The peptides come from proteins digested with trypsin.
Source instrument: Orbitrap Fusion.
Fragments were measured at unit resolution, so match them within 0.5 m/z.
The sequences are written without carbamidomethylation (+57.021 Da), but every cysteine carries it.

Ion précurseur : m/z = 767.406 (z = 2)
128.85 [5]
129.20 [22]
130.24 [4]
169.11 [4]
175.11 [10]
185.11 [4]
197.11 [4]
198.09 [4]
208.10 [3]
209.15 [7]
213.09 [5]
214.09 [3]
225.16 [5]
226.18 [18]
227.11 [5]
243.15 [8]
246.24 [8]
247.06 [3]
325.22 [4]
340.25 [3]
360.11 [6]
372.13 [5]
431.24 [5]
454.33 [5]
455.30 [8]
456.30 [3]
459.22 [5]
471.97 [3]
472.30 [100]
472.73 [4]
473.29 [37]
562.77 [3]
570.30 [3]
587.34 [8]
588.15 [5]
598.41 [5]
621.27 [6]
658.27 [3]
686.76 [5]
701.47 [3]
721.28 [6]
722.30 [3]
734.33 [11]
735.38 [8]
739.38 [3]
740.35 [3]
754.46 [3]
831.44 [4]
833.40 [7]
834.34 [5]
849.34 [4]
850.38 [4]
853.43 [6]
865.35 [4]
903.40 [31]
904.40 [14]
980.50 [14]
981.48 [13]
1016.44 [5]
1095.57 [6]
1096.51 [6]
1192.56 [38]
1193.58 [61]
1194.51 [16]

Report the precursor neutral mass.
The neutral mass is 1532.797 Da, from (m/z − 1.00728) × 2.

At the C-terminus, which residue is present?
It is arginine (R).

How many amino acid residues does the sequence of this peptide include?
The peptide is 13 residues long.

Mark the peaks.
175.11: y1
472.30: y4
587.34: y5
734.33: y6
833.40: y7
980.50: y8
1095.57: y9
1192.56: y10
214.09: b2
701.47: b6
454.33: y4-H2O
455.30: y4-NH3
570.30: y5-NH3
197.11: b2-NH3
325.22: b3-NH3
456.30: y4-NH3 isotope

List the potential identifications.
VNKPDFVFDPSIR
Certainty: near certain, 99%

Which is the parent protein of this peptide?
3-dehydroquinate synthase (Tery_2977, Q110D9), residues 15 to 27.

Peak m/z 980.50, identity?
mz=980.50; ion=y8; description=the last 8 residues (FVFDPSIR), charge 1+